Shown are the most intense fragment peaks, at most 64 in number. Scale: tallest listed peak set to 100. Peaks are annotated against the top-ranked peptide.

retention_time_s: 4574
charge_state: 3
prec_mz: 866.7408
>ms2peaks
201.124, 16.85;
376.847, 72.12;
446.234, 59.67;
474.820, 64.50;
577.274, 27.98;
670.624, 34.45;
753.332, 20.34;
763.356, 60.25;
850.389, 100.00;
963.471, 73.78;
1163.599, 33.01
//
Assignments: 201.124 internal LS, 446.234 y4, 577.274 y5, 753.332 b13-NH3++, 763.356 y6, 850.389 y7, 963.471 y8, 1163.599 y10
Match: ASYFEHQWGTDLSLLSWMAAER
Certainty: highly likely
Modifications: none
Molecular formula: C118H168N30O35S
Theoretical neutral mass: 2597.2009 Da
Mass error: -0.1 ppm
Matched intensity: 70%
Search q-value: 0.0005
Source protein: COMM domain-containing protein 7 isoform X1 (commd7.S, A0A8J1M4P4)
Species: Xenopus laevis
Observed mass: 2597.201 Da
Order not shown by the fragments: A1-L12, S13-L14, A19-R22

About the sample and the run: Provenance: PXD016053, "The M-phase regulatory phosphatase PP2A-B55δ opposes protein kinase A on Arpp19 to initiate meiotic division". Sample from Xenopus laevis. The digest was prepared with trypsin. Acquired on Q Exactive Plus.